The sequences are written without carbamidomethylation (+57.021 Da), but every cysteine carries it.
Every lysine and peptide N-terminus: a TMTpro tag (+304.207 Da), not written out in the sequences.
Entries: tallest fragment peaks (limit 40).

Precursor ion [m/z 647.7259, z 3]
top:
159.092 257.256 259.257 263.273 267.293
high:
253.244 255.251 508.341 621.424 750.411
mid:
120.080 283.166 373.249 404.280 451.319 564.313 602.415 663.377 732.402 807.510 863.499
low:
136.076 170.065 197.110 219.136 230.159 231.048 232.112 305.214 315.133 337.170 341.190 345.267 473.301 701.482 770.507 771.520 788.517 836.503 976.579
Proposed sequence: VCVSLLGTWIGK (prob. 0.90)
PTMs: only the fixed ones
Error: +7.4 ppm
Intensity explained: 36%
Bond coverage: 10 of 11
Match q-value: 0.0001
Neutral mass: 1940.156 Da
Peak identities: 451.319 y1; 508.341 y2; 621.424 y3; 807.510 y4; 404.280 b1; 564.313 b2; 663.377 b3; 750.411 b4; 863.499 b5; 976.579 b6; 732.402 b4-H2O; 159.092 immonium W; 305.214 intact tag

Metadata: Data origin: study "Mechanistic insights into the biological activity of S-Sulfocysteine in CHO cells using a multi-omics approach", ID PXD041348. The sample was prepared from Cricetulus griseus. Sample details: run type: fraction series; strain: CHO-K1 GS; material: cells; extract: tryptic peptides, high pH reversed-phase fraction; fraction: fraction 4. Enzyme: trypsin. Analysis was carried out on timsTOF Pro.